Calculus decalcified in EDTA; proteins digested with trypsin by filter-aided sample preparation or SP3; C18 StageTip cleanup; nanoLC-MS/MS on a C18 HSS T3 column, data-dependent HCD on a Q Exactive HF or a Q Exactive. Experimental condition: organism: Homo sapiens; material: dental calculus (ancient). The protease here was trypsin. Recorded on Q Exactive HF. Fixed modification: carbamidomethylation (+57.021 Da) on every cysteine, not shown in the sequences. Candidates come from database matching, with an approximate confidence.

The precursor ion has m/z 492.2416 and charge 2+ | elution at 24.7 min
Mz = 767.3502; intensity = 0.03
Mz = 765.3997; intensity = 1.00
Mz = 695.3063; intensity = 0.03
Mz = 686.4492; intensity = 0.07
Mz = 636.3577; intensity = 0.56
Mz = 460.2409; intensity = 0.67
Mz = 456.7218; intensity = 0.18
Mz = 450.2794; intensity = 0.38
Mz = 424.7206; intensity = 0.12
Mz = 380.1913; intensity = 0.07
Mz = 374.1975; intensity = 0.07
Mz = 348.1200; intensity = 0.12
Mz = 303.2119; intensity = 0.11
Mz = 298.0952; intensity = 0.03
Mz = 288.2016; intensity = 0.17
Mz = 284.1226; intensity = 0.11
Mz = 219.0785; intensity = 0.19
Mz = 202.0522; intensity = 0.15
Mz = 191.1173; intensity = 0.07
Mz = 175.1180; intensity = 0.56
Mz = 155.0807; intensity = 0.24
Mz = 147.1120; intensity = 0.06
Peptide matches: {"AM(ox)EWFKR": "99%"}
Monoisotopic mass: 982.4695 Da
Order taken from the database: none
Peak identities: 175.1180 = y1+; 303.2119 = y2+; 450.2794 = y3+; 636.3577 = y4+; 765.3997 = y5+; 456.7218 = y6++; 219.0785 = b2+; 348.1200 = b3+; 374.1975 = y5-H2O++; 424.7206 = y6-CH4SO++; 155.0807 = b2-CH4SO+; 284.1226 = b3-CH4SO+; 460.2409 = prec-CH4SO++